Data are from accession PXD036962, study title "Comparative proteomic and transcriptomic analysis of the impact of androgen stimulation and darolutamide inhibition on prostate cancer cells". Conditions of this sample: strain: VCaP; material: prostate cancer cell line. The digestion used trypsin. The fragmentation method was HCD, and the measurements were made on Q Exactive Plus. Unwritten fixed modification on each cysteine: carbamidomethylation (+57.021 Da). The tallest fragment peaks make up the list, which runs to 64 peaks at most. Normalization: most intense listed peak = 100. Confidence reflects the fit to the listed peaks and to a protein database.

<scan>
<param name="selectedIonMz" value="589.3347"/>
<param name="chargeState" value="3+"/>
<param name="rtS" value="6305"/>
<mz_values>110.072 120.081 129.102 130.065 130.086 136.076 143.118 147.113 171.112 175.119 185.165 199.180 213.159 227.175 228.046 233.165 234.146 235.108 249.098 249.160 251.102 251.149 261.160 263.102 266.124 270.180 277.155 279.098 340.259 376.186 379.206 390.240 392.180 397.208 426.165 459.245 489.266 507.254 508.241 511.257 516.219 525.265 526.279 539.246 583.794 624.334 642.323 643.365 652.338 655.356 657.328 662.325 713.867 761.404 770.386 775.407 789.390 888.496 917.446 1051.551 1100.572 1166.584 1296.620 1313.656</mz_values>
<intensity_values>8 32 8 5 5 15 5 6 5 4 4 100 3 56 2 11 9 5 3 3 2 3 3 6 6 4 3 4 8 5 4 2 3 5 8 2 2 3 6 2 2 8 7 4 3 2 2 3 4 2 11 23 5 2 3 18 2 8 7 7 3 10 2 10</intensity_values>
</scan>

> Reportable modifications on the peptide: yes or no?
No, there is none to report.

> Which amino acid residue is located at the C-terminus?
K, lysine.

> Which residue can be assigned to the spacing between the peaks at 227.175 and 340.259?
Delta = 113.084; match: leucine or isoleucine (L/I) (residue mass 113.084).

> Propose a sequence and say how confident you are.
LLLIFDYLLHQYSK
Est. probability: 99%

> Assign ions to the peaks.
mz,ion
110.072,imm H
120.081,imm F
129.102,y1-H2O
130.086,y1-NH3
136.076,imm Y
147.113,y1
199.180,a2
227.175,b2
233.165,internal-IF-CO
234.146,y2
235.108,internal-FD-CO
249.160,internal-YL-CO
251.102,internal-YS
251.149,internal-LH
261.160,internal-IF
263.102,internal-FD
266.124,internal-HQ
277.155,internal-YL
279.098,internal-DY
340.259,b3
376.186,internal-IFD
379.206,y6-H2O(2+)
390.240,internal-YLL
392.180,internal-DYL
397.208,y3
426.165,internal-FDY
489.266,internal-LIFD
507.254,y4-H2O
508.241,y4-NH3
516.219,internal-HQYS
525.265,y4
526.279,y8(2+)
539.246,internal-IFDY
583.794,y9(2+)
657.328,y10(2+)
662.325,y5
713.867,y11(2+)
761.404,y12-H2O(2+)
775.407,y6
888.496,y7
1051.551,y8
1166.584,y9
1296.620,y10-NH3
1313.656,y10

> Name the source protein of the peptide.
E3 ubiquitin-protein ligase UBR4 (UBR4, Q5T4S7), residues 858 to 871.

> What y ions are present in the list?
y1, y2, y3, y4, y5, y6, y7, y8, y9, y10 and y11.